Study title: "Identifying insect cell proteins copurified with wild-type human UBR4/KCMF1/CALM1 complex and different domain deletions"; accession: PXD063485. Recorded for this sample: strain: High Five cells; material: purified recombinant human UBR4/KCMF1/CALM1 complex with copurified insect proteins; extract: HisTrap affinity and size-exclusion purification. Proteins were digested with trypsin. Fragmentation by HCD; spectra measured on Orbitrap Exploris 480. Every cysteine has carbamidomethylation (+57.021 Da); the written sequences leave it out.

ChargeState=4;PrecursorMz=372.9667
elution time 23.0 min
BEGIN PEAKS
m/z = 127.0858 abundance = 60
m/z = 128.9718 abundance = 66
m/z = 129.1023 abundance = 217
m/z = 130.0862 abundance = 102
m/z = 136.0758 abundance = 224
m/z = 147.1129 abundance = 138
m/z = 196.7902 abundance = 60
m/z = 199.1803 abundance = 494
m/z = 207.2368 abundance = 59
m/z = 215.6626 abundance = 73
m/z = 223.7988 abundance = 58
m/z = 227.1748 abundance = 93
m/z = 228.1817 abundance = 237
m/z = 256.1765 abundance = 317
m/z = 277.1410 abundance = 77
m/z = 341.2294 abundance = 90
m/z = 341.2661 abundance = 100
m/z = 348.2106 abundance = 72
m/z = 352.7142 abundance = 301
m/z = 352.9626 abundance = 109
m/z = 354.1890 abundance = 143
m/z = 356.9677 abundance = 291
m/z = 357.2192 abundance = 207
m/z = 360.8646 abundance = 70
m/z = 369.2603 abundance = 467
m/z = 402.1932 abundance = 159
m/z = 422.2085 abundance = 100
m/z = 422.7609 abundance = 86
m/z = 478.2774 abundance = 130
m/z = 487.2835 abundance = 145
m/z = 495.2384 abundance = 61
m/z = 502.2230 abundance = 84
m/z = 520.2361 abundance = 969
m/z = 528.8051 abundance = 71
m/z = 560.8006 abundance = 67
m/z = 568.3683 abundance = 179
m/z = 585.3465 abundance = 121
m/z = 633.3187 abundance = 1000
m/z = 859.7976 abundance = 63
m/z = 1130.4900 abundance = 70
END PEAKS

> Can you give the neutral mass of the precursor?
Applying (m/z − 1.00728) × 4 yields 1487.838 Da.

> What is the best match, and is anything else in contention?
#1 RVLM(+15.99)EYIHRKK	0.99

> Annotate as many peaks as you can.
369.2603: b3 | 256.1765: b2 | 356.9677: precursor-CH4SO^4 | 228.1817: a2 | 136.0758: imm(Y) | 129.1023: y1-H2O | 357.2192: precursor-CH4SO^4+i | 568.3683: y4 | 487.2835: y7^2 | 147.1129: y1 | 478.2774: y7-H2O^2 | 130.0862: y1-NH3 | 341.2661: a3 | 341.2294: y5^2 | 422.7609: y6^2 | 528.8051: y8-CH4SO^2 | 560.8006: y8^2